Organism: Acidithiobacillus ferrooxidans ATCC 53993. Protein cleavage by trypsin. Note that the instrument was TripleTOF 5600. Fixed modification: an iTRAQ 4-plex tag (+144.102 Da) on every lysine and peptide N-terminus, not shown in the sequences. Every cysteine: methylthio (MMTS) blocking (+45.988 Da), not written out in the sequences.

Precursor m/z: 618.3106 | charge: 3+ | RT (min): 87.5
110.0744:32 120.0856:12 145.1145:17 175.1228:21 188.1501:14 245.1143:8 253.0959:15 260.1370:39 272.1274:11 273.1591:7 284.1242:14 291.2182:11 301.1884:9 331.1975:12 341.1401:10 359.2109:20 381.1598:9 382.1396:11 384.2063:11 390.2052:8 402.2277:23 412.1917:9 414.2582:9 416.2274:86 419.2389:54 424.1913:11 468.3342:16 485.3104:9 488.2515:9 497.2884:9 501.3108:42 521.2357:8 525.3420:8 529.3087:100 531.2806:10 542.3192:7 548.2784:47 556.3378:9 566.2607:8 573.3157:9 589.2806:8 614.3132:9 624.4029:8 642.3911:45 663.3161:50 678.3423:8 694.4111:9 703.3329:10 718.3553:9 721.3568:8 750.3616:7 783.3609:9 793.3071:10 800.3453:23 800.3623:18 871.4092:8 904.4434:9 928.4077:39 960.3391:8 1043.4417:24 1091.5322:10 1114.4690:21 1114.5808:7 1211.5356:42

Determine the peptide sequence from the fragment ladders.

With a charge of 3+, the precursor at m/z 618.3106 amounts to 1851.910 Da as a neutral molecule.

From a start of water plus a proton (19.018), the y ions read from the C-terminal end:
y ion 419.2389: +400.2211 = a stretch of undetermined residues
y ion 548.2784: +129.0395 = E
y ion 663.3161: +115.0377 = D
y ion 800.3623: +137.0462 = H
y ion 871.4092: +71.0469 = A
y ion 1043.4417: +172.0325 = a gap (could be D + G, in either order)
y ion 1114.4690: +71.0273 = A
y ion 1211.5356: +97.0666 = P
Delta mass, final y ion to intact peptide (MH+): 641.38 = a stretch of undetermined residues

b ions, from the N-terminus, starting at a proton (1.007):
b1 260.1370: +259.1297 = D with the terminal +144.10
b2 359.2109: +99.0739 = V
b3 416.2274: +57.0165 = G
b4 529.3087: +113.0813 = L/I
b5 642.3911: +113.0824 = L/I

Partial sequence: DVGLLPA[gap 172.0325]AHDE[gap 400.2211]. Leu and Ile weigh the same, so both are written L.

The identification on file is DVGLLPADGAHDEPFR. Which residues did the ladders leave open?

172.0325: DG, 172.048 by calculation
400.2211: PFR, 400.222 by calculation
The peptide's calculated mass is 1851.924 Da.

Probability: 0.99
Ion assignments: b(1) = 260.1370, PAD internal = 284.1242, b(2) = 359.2109, b(3) = 416.2274, y(3) = 419.2389, a(4) = 501.3108, b(4) = 529.3087, y(4) = 548.2784, b(5) = 642.3911, y(5) = 663.3161, y(6) = 800.3623, y(7) = 871.4092, y(9) = 1043.4417, y(10) = 1114.4690, y(11) = 1211.5356